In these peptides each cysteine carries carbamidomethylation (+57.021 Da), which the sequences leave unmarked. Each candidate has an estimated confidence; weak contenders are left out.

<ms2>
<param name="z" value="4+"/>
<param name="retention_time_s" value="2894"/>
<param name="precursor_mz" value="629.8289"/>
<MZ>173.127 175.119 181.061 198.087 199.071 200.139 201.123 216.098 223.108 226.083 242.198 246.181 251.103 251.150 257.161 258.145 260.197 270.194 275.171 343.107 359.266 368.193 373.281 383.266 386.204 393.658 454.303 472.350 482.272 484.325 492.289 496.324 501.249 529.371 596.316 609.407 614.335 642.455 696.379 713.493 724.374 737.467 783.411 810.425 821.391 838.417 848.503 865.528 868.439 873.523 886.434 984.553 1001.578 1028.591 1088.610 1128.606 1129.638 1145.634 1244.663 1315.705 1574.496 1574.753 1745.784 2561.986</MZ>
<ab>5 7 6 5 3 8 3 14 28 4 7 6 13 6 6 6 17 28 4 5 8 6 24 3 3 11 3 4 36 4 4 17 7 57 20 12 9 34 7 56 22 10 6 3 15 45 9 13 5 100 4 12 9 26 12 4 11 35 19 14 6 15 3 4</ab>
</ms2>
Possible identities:
* RLPDNQNISYADTYQQLHLVK (0.99)
Modifications: none
Calculated monoisotopic mass: 2515.2819 Da
Error: +1.8 ppm
Intensity explained: 37%
Cleavages seen: 15 of 20
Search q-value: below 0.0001
Species: Schistosoma mansoni
Measured neutral mass: 2515.286 Da
Labelled peaks:
* 838.417 = b(7)
* 482.272 = b(4)
* 270.194 = b(2)
* 1028.591 = y(8)
* 724.374 = b(6)
* 596.316 = b(5)
* 1244.663 = y(10)
* 496.324 = y(4)
* 821.391 = b(7)-NH3
* 1315.705 = y(11)
* 865.528 = y(7)
* 609.407 = y(5)
* 1129.638 = y(9)
* 737.467 = y(6)
* 848.503 = y(7)-NH3
* 359.266 = y(3)
* 242.198 = a(2)
* 696.379 = a(6)
* 175.119 = b(3)-H2O++
* 246.181 = y(2)
* 810.425 = a(7)

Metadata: Sampled organism(s): Schistosoma mansoni. Digestion protease: trypsin.